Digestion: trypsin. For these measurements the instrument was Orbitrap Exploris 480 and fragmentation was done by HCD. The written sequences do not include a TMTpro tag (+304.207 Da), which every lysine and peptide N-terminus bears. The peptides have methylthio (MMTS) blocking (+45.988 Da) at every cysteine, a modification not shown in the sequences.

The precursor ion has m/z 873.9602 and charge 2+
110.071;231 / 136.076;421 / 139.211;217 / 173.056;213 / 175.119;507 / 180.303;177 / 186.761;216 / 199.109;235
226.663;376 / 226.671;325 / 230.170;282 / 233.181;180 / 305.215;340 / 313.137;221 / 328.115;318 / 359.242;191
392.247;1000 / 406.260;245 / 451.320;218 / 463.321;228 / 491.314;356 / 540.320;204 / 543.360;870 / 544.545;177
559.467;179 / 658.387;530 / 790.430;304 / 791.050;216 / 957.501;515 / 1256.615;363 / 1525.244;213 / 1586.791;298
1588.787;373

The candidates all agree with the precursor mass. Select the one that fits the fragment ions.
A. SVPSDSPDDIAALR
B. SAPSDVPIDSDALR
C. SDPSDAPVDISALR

A, i.e. SVPSDSPDDIAALR.

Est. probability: 0.99
Ions assigned: y1 (175.119) | cleaved tag (305.215) | internal PDD (328.115) | y3 (359.242) | b1 (392.247) | a2 (463.321) | b2 (491.314) | y5 (543.360) | y6 (658.387) | b5 (790.430) | y9 (957.501) | y12 (1256.615)